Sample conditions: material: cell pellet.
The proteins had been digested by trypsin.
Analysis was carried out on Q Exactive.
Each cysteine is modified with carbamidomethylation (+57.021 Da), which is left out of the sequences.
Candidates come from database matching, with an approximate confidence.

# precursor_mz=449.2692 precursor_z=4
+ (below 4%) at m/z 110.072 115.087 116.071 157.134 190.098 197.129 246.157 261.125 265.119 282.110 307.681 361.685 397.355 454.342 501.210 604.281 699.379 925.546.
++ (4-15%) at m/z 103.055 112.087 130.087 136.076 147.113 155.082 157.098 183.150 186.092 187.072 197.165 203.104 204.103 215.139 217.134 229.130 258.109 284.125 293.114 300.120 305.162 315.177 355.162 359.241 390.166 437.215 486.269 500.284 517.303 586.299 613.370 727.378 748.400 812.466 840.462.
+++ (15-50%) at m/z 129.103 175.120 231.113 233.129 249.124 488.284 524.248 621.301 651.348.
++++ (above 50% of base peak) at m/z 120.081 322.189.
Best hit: KVIIIGDRDGIPGEAIK - high
PTMs: none; Monoisotopic mass: 1793.0411 Da; Mass error: +3.7 ppm; Cleavages seen: 4 of 16; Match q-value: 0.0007; From protein: Glycine/sarcosine/betaine reductase complex component A (HMPREF9195_02119, A0AA87TE92); Order not fixed by the main ion series: K1-I4, I5-I11, G13-I16
Ion assignments: 129.103 y1-18; 147.113 y1; 130.087 y1-17; 517.303 y5; 112.087 R-17 immonium; 307.681 y6^2; 454.342 b4
Likely interfering peptide: FPYEIAR (2+, m/z 448.24): 175.120 y1; 246.157 y2; 359.241 y3; 488.284 y4; 651.348 y5; 748.400 y6